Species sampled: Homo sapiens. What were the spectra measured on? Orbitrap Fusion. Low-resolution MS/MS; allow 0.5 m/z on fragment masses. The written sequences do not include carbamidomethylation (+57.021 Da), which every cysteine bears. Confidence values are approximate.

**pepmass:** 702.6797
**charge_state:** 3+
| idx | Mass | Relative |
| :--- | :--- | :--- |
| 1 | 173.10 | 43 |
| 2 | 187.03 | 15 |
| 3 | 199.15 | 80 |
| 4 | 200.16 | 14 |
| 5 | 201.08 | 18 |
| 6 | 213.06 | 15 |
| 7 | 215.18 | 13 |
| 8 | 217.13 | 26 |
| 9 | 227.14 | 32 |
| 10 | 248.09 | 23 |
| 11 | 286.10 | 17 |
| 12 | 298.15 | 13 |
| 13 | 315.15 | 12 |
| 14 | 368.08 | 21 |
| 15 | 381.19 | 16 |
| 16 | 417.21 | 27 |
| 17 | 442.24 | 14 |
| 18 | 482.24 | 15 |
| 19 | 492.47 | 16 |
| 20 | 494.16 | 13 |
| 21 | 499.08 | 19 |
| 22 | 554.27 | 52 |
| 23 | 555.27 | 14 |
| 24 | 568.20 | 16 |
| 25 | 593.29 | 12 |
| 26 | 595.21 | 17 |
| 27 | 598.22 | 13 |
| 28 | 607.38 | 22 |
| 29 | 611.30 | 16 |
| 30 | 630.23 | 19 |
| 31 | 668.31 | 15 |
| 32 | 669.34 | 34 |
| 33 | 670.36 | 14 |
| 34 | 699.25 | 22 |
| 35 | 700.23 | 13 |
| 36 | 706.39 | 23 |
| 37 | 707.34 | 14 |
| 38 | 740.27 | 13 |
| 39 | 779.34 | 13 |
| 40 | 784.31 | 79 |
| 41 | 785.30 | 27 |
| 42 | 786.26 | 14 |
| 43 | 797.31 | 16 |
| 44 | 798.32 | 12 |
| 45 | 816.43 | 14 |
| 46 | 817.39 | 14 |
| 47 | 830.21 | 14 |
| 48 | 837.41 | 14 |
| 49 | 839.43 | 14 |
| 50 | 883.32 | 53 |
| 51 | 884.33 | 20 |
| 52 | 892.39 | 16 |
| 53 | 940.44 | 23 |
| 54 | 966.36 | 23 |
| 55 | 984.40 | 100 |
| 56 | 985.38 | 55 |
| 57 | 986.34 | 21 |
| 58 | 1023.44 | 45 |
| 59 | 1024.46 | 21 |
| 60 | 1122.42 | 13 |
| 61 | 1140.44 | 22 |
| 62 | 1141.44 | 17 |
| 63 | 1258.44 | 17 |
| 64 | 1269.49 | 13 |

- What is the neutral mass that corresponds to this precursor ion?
  Using (m/z − 1.00728) × 3, the mass is 2105.017 Da.

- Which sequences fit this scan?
  IIEK(+8)DVMEGVTVDDHMMK(+8) - 0.99

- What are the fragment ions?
  a2 199.15 | b2 227.14 | y2 286.10 | y3 417.21 | y7++ 442.24 | y4 554.27 | y4 isotope 555.27 | b5 607.38 | y5 669.34 | y5 isotope 670.36 | b6 706.39 | b6 isotope 707.34 | y6 784.31 | y6 isotope 785.30 | b7 837.41 | y7 883.32 | y7 isotope 884.33 | y16++ 940.44 | y8-H2O or b8 966.36 | y8 984.40 | y8 isotope 985.38 | b9 1023.44 | b9 isotope 1024.46 | y10 1140.44 | y10 isotope 1141.44 | y11 1269.49

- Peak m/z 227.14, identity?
  It is b2 at m/z 227.14: the first 2 residues (II), charge 1+.

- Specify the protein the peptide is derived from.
  DBIRD complex subunit ZNF326 (ZNF326, Q5BKZ1), residues 384 to 401.